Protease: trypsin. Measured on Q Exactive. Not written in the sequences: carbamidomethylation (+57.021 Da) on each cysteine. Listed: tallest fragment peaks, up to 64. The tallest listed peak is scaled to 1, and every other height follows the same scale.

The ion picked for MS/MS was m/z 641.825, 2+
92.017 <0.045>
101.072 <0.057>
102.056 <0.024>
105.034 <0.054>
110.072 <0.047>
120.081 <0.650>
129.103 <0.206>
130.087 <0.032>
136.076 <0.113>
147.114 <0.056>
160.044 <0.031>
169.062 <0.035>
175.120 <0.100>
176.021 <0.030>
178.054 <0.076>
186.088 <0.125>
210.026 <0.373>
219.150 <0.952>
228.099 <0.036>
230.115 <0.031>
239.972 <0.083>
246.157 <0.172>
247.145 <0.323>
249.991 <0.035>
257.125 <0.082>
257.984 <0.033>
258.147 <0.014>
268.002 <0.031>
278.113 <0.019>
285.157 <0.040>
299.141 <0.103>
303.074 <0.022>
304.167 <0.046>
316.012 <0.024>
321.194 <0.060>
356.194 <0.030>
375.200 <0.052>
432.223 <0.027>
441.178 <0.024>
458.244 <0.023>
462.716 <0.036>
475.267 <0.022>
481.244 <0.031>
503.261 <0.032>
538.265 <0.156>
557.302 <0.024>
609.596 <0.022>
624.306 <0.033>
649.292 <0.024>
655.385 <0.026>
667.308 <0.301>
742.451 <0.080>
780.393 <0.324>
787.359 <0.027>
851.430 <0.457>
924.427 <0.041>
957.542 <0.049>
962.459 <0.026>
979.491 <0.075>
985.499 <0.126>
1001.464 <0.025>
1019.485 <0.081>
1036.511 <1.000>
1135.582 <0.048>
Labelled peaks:
| m/z | ion |
|---|---|
| 175.120 | y1 +R |
| 246.157 | y2 +A |
| 375.200 | y3 +E |
| 538.265 | y4 +Y |
| 667.308 | y5 +E |
| 780.393 | y6 +I |
| 851.430 | y7 +A |
| 979.491 | y8 +Q |
| 1036.511 | y9 +G |
| 1135.582 | y10 +V |
| 247.145 | b2 +FV |
| 304.167 | b3 +G |
| 432.223 | b4 +Q |
| 503.261 | b5 +A |
| 649.292 | y5-H2O |
| 962.459 | y8-NH3 |
| 481.244 | y8-H2O++ |
| 1019.485 | b9-H2O |
| 219.150 | a2 |
| 475.267 | a5 |
| 186.088 | int GQ |
| 257.125 | int GQA |
| 285.157 | int VGQ |
| 356.194 | int VGQA |
| 101.072 | Q immonium |
| 102.056 | E immonium |
| 120.081 | F immonium |
| 136.076 | Y immonium |
Best candidate: FVGQAIEYEAR
How sure: 99%
Calculated monoisotopic mass: 1281.6354 Da | Intensity explained: 73% | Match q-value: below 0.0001 | Residues whose order the peaks leave open: none